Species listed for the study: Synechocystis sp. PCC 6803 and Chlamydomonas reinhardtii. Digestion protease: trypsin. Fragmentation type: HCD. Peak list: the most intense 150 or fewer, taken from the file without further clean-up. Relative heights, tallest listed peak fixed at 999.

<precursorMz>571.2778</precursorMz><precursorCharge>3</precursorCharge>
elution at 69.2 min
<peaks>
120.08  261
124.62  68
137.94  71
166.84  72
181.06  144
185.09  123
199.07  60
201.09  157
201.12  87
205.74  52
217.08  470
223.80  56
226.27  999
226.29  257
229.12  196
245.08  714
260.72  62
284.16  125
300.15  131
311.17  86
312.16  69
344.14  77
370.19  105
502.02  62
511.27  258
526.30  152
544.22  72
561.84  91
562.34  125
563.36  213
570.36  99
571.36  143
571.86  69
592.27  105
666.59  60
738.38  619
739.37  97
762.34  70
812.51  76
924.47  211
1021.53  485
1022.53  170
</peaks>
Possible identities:
#1 DEVEAFPSVPDHEIK (0.99)
Backbone bonds with an ion: 7 of 14 | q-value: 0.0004 | Protein match: WD40 repeat-containing protein SMU1 (CHLRE_01g020400v5, A8HPU4) | Taxon: Chlamydomonas reinhardtii | Measured neutral mass: 1710.812 Da | Residues the ladder does not order: D1-E2, E4-A5, S8-V9, P10-D11, H12-K15
Matched peaks:
| m/z | ion |
|---|---|
| 120.08 | F immonium |
| 185.09 | internal PS |
| 201.09 | internal EA |
| 201.12 | internal EV-CO |
| 217.08 | a2 |
| 229.12 | internal EV |
| 245.08 | b2 |
| 284.16 | internal PSV |
| 300.15 | internal VEA |
| 312.16 | internal VPD |
| 344.14 | b3 |
| 511.27 | y9 2+ |
| 526.30 | y4 |
| 544.22 | b5 |
| 592.27 | internal PDHEI |
| 738.38 | y6 |
| 739.37 | y6 iso1 |
| 924.47 | y8 |
| 1021.53 | y9 |
| 1022.53 | y9 iso1 |